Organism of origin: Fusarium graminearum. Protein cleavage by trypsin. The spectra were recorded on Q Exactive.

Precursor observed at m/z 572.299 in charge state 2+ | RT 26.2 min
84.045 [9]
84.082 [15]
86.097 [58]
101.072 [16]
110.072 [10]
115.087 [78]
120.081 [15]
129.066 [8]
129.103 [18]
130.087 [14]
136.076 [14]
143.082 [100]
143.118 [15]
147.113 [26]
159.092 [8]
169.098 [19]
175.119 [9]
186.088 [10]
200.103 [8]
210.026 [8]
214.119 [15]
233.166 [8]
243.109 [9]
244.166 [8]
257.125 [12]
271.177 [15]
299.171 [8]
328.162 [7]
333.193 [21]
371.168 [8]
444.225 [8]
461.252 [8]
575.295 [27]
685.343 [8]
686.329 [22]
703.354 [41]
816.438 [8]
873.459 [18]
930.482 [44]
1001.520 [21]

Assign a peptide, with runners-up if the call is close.
1. AAAGGIQNQWK (prob. 0.99)

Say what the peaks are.
b2 at 143.082, a2 at 115.087, imm. L/I at 86.097, y8 at 930.482, y5 at 703.354, y4 at 575.295, y1 at 147.113, y5-NH3 at 686.329, y9 at 1001.520, y2 at 333.193, y7 at 873.459, y1-H2O at 129.103, imm. Q at 101.072, imm. K-NH3 at 84.082, b3 at 214.119, y1-NH3 at 130.087, internal AAGG at 257.125, internal AGG at 186.088, imm. Q-NH3 at 84.045, internal QN at 243.109, imm. W at 159.092, y6 at 816.438, internal AG at 129.066, internal AAG at 200.103, y3-NH3 at 444.225, internal GIQ at 299.171, y3 at 461.252, internal QNQ at 371.168, b5 at 328.162